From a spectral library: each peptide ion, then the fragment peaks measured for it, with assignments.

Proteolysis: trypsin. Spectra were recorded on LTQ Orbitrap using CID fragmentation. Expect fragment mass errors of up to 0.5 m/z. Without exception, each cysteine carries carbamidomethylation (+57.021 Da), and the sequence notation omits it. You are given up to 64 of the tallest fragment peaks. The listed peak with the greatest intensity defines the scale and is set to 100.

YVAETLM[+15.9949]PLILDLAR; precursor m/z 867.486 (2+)
• 397.2	9
• 529.8	14
• 538.4	8
• 545.2	7
• 587.0	34 [y5]
• 620.2	9
• 637.8	5
• 650.4	5
• 653.3	20
• 655.6	7
• 658.7	5
• 667.9	6
• 677.2	21 [b6]
• 682.6	17
• 700.6	8 [y12 2+]
• 736.2	55 [y13 2+]
• 742.7	10
• 750.6	10
• 785.3	8
• 788.2	7
• 791.9	9
• 796.1	6
• 799.1	19
• 805.1	11
• 806.1	41 [b7-H2O]
• 824.1	51 [b7]
• 827.7	6
• 830.5	21
• 835.5	50
• 836.2	13
• 837.9	9
• 840.5	7
• 845.7	14
• 849.4	14
• 850.3	7
• 851.8	63
• 858.5	25 [p-H2O 2+]
• 878.4	7
• 892.4	36
• 910.4	100 [y8]
• 942.6	17
• 969.8	11
• 989.9	13
• 999.9	8
• 1015.9	4
• 1017.2	9
• 1033.7	24
• 1036.6	8
• 1054.7	16
• 1057.3	61 [y9]
• 1065.3	13
• 1084.3	4
• 1092.8	20
• 1100.0	21
• 1147.0	43
• 1169.8	7
• 1170.5	15 [y10]
• 1260.4	9 [b11]
• 1271.3	15 [y11]
• 1375.4	59 [b12]
• 1400.7	6 [y12]
• 1453.8	4
• 1541.0	11
• 1563.5	24
P(correct): 99%